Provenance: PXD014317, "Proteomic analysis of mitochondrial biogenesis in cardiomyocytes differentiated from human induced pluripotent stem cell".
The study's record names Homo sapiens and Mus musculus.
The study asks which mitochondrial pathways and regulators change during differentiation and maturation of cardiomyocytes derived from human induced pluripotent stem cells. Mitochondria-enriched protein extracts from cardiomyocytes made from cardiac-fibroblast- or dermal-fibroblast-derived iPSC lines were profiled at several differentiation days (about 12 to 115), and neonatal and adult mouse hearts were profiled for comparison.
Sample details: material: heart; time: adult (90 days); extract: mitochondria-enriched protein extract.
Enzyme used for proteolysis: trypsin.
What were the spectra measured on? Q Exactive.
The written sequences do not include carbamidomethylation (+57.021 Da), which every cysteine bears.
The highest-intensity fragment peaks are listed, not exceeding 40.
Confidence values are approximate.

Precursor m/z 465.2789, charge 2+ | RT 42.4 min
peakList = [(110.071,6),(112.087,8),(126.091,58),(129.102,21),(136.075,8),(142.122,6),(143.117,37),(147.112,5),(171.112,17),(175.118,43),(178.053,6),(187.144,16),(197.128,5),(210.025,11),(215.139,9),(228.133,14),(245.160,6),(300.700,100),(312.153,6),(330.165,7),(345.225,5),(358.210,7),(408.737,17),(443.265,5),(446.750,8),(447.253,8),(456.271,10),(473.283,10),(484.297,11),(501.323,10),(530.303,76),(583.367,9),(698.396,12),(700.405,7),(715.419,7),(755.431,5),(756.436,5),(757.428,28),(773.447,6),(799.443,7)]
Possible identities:
1. LTDVGIRR: very high, 99%
Modified residues: none | Molecular formula: C39H72N14O12 | Error: -2.3 ppm | Intensity explained: 52% | Backbone bonds with an ion: 5 of 7 | Organism: Mus musculus | Order not fixed by the main ion series: G5-R7
Peak identities: 112.087 -> imm R-NH3, 143.117 -> internal GI-CO, 171.112 -> internal GI, 175.118 -> y1, 187.144 -> a2, 197.128 -> b2-H2O, 215.139 -> b2, 300.700 -> y5^2+, 312.153 -> b3-H2O, 330.165 -> b3, 358.210 -> y6^2+, 408.737 -> y7^2+, 456.271 -> parent-H2O^2+, 484.297 -> y4-NH3, 501.323 -> y4, 583.367 -> y5-NH3, 698.396 -> y6-NH3, 715.419 -> y6, 799.443 -> y7-NH3